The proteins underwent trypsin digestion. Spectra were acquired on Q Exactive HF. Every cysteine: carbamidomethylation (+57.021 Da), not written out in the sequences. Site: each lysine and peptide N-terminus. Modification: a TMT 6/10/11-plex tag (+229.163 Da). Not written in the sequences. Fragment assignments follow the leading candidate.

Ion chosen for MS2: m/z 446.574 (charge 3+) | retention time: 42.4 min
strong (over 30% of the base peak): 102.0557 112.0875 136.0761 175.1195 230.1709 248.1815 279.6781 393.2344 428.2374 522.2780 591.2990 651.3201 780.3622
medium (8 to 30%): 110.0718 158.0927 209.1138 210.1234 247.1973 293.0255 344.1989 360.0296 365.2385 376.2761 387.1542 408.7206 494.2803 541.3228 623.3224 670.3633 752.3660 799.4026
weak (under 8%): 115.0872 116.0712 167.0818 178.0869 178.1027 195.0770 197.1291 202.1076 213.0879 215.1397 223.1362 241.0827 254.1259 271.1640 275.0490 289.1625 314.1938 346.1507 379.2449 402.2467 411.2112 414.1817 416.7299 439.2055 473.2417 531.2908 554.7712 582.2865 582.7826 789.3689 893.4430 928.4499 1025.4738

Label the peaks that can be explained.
{"102.0557": "imm E", "112.0875": "imm R-NH3", "136.0761": "imm Y", "158.0927": "y(1)-NH3", "175.1195": "y(1)", "223.1362": "y(3)^2", "230.1709": "whole tag", "271.1640": "y(4)-NH3^2", "279.6781": "y(4)^2", "314.1938": "y(2)-NH3", "344.1989": "y(5)^2", "365.2385": "a(1)", "393.2344": "b(1)", "408.7206": "y(6)^2", "428.2374": "y(3)-NH3", "473.2417": "y(7)^2", "494.2803": "a(2)", "522.2780": "b(2)", "541.3228": "y(4)-NH3", "623.3224": "a(3)", "651.3201": "b(3)", "670.3633": "y(5)-NH3", "752.3660": "a(4)", "780.3622": "b(4)", "799.4026": "y(6)-NH3", "893.4430": "b(5)", "928.4499": "y(7)-NH3"}

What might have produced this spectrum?
YEEEINRR, 99%

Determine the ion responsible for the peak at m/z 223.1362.
The ion observed at m/z 223.1362 is y(3)^2. It represents the last 3 residues (NRR), charge 2+.

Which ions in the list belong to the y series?
y1, y3, y4, y5, y6 and y7.

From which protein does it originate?
Keratin, type II cytoskeletal 7 (Krt7, Q9DCV7), residues 174 to 181; the same sequence is also encoded elsewhere (other genes: 2).